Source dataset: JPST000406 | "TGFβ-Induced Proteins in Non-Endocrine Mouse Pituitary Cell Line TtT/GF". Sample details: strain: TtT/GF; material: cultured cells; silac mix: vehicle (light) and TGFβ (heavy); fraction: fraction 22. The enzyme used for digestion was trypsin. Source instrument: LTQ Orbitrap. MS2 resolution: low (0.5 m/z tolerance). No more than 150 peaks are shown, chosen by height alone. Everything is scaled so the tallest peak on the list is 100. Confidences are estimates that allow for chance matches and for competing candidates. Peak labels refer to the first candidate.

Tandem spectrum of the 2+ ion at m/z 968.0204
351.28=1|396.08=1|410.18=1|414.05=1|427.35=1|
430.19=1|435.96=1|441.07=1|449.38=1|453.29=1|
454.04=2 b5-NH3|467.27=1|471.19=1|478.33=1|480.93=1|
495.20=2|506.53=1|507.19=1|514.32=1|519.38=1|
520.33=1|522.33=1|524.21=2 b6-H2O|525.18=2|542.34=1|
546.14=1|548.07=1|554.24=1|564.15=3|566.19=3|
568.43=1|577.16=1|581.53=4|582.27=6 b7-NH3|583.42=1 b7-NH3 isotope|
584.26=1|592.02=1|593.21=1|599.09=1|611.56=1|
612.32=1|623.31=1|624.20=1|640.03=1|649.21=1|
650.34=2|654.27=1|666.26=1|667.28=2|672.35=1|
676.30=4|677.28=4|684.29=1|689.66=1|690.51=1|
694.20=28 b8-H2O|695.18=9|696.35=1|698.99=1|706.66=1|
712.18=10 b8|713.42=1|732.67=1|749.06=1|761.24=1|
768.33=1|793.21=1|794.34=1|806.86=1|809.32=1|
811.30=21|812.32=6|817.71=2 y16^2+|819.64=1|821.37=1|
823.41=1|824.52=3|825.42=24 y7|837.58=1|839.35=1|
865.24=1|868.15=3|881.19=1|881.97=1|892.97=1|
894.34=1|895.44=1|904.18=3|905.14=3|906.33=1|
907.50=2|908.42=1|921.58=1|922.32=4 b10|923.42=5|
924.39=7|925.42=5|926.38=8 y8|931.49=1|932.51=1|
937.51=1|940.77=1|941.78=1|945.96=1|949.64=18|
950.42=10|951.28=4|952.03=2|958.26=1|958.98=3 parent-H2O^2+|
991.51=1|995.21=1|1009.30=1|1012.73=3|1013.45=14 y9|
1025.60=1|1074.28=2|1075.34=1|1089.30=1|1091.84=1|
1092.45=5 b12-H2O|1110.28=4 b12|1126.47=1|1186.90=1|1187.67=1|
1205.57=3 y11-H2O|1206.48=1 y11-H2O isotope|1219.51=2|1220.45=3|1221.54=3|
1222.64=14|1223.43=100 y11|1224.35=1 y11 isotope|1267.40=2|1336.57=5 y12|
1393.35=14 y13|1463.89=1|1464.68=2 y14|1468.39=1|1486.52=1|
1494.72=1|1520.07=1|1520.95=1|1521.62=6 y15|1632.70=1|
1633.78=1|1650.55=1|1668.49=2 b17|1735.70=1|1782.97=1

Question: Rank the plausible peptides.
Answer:
* QATLGAGLPISTPC(+57.02)TTVNK(+6.02) | confident

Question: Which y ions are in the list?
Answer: y7, y8, y9, y11, y12, y13, y14, y15 and y16.

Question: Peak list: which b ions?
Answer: b8, b10, b12 and b17.